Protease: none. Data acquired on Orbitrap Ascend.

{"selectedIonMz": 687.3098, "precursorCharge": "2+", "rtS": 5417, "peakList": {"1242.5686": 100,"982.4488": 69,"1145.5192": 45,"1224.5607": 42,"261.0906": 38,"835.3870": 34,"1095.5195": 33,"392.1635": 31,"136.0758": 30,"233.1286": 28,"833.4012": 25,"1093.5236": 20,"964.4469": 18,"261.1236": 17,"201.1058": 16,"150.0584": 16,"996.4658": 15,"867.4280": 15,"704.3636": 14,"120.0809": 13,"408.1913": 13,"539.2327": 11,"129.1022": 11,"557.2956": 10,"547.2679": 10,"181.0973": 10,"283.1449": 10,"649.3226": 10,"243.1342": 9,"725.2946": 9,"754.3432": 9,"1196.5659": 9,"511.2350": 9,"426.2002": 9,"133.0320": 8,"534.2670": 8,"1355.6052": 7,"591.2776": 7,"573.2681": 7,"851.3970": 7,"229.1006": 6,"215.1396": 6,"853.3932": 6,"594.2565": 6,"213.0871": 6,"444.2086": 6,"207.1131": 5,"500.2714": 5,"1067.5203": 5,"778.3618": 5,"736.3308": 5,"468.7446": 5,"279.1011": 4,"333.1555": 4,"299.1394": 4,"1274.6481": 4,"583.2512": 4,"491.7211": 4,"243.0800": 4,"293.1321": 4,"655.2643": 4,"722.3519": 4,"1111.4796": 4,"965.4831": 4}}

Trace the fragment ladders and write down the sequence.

The precursor ion at m/z 687.3098 carries charge 2+, so its neutral mass is 1372.605 Da.

y series, C-terminal residue first, counted from water plus a proton (19.018):
y1 150.0584: +131.0406 = M
y2 279.1011: +129.0427 = E
y? 649.3226: +370.2215 = unidentified residues
y? 778.3618: +129.0392 = E
y? 835.3870: +57.0252 = G
y? 1145.5192: +310.1322 = a gap that fits F + Y (order open)
y? 1242.5686: +97.0494 = P
Final y -> MH+: 131.04 = M

b series read N-terminus first; origin at a proton (1.007):
b2 229.1006: +228.0933 = a gap that fits D + L/I, or E + V, or M + P, or N + N (order open)
b3 392.1635: +163.0629 = Y
b4 539.2327: +147.0692 = F
b? 725.2946: +186.0619 = a gap that fits W, or A + D, or E + G (order open)
b? 853.3932: +128.0986 = K
b? 1095.5195: +242.1263 = a gap that fits E + L/I, or K + N (order open)
b? 1224.5607: +129.0412 = E
Interval from the last b ion to the full peptide (MH+ less H2O): 131.04 = M

Reading, N- to C-terminus: MPYFGEK[242.1263]EM (unresolved stretches are given as masses).

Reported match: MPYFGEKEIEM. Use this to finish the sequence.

- EI: calculated 242.127, observed 242.1263
Whole peptide: calculated 1372.604 Da, measured 1372.605.

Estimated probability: 0.99
What each peak is: 120.0809 [F immonium], 136.0758 [Y immonium], 150.0584 [y1], 201.1058 [a2], 215.1396 [EI-CO internal], 229.1006 [b2], 233.1286 [PY-CO internal], 243.1342 [EI internal], 261.0906 [y2-H2O], 261.1236 [PY internal], 279.1011 [y2], 392.1635 [b3], 408.1913 [PYF internal], 444.2086 [GEKE internal], 491.7211 [b8²⁺], 500.2714 [EKEI internal], 511.2350 [a4], 539.2327 [b4], 573.2681 [y9²⁺], 594.2565 [PYFGE internal], 649.3226 [y5], 722.3519 [PYFGEK internal], 725.2946 [b6], 778.3618 [y6], 835.3870 [y7], 853.3932 [b7], 964.4469 [y8-H2O], 1067.5203 [a9], 1095.5195 [b9], 1145.5192 [y9], 1196.5659 [a10], 1224.5607 [b10], 1242.5686 [y10]